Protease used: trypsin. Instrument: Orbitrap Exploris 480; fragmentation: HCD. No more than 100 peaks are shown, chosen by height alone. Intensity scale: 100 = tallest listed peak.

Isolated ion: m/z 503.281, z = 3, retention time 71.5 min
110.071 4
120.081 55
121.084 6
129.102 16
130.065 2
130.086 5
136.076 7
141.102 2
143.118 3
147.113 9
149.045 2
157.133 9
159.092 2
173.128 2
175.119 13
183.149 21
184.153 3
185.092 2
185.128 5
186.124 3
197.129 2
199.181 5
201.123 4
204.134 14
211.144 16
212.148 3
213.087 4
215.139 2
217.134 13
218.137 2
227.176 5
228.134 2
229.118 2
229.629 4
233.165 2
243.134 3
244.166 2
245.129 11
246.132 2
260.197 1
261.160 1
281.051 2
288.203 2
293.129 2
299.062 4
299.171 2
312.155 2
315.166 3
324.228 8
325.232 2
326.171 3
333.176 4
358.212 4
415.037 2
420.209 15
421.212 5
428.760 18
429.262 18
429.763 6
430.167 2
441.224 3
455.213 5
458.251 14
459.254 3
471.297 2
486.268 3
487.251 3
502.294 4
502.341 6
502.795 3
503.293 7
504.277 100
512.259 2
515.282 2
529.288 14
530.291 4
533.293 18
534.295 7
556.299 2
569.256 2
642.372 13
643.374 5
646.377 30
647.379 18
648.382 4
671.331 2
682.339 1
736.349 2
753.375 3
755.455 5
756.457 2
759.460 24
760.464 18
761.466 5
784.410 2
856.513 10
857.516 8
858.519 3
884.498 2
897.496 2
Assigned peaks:
175.119: y1+
458.251: y3+
229.629: y3++
529.288: y4+
642.372: y5+
755.455: y6+
884.498: y7+
185.128: b2+
299.171: b3+
753.375: b7+
441.224: y3-NH3+
512.259: y4-NH3+
736.349: b7-NH3+
157.133: a2+
159.092: immonium W
459.254: y3+ isotope
530.291: y4+ isotope
643.374: y5+ isotope
756.457: y6+ isotope
Sequences that fit: {"ALNPDLEIIAPWR": "99%"}
Calculated monoisotopic mass: 1506.8195 Da
Intensity explained: 15%
Bond coverage: 8 of 12
Neutral mass: 1506.821 Da
Order taken from the database: A1-L2, P4-L6, P11-W12